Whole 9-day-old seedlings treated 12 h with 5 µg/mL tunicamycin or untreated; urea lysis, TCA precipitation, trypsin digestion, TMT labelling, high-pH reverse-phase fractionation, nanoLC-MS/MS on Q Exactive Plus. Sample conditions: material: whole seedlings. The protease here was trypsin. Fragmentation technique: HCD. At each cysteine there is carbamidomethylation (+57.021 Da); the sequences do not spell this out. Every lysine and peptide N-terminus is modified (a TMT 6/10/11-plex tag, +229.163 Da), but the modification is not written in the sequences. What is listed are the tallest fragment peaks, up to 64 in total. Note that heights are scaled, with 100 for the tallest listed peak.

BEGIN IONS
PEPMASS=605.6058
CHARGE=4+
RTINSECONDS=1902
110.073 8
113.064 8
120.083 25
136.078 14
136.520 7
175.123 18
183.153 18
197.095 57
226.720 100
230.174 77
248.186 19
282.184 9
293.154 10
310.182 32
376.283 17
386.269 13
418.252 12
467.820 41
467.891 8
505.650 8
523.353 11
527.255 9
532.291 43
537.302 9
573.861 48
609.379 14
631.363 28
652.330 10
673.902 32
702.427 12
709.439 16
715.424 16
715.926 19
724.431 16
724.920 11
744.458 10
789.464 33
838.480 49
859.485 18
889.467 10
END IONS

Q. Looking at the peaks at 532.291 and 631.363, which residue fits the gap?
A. The difference is 99.072, which corresponds to valine (V), residue mass 99.068.

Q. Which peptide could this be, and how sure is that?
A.
* YALKPDAETLDIVNTAAR (99%)

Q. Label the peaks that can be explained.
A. 136.078 = imm(Y), 175.123 = y1, 230.174 = tag ion, 418.252 = y4, 467.820 = b4++, 532.291 = y5, 537.302 = y10++, 573.861 = b6++, 609.379 = b7++, 631.363 = y6, 673.902 = b8++, 715.424 = b9-H2O++, 715.926 = b9-NH3++, 724.431 = b9++, 724.920 = b9++ isotope, 744.458 = y7, 838.480 = b11++, 859.485 = y8

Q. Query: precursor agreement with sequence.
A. The expected m/z is 605.5954, making the error +17.2 ppm.